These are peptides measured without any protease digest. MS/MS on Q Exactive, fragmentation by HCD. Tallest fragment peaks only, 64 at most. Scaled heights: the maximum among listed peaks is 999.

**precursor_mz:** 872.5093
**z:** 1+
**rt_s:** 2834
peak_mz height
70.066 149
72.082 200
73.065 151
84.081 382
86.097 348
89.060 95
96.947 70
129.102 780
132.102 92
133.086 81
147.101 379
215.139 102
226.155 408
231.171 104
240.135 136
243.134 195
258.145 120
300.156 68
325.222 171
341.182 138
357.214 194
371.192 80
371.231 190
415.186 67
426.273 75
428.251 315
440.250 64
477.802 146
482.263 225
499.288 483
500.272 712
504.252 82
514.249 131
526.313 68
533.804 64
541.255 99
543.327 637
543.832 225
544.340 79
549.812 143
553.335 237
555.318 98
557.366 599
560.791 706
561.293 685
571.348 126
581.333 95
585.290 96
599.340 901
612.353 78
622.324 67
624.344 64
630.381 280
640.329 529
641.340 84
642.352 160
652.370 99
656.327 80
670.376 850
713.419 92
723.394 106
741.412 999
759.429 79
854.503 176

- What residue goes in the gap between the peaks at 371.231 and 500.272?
  The gap is 129.041, which matches glutamate (E), residue mass 129.043.

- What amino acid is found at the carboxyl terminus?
  Residue: leucine or isoleucine (L/I).

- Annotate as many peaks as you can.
  immonium V = 72.082 | immonium K-17 = 84.081 | immonium L/I = 86.097 | y1 = 132.102 | a2 = 215.139 | b2 = 243.134 | internal EVA = 300.156 | internal KEV = 357.214 | internal EVAA = 371.192 | b3 = 371.231 | internal KEVA = 428.251 | b4-18 = 482.263 | b4 = 500.272 | a5 = 571.348 | b5-18 = 581.333 | b5 = 599.340 | y6 = 630.381 | b6-18 = 652.370 | b6 = 670.376 | a7 = 713.419 | b7-18 = 723.394 | b7 = 741.412 | y7 = 759.429 | parent-18 = 854.503

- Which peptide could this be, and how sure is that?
  - LEKEVAAL: high

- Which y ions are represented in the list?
  y1, y6 and y7.

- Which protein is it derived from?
  X-ray repair cross-complementing protein 6 (XRCC6, P12956), residues 390 to 397.

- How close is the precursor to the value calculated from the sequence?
  The theoretical m/z is 872.5088, which gives an error of +0.6 ppm.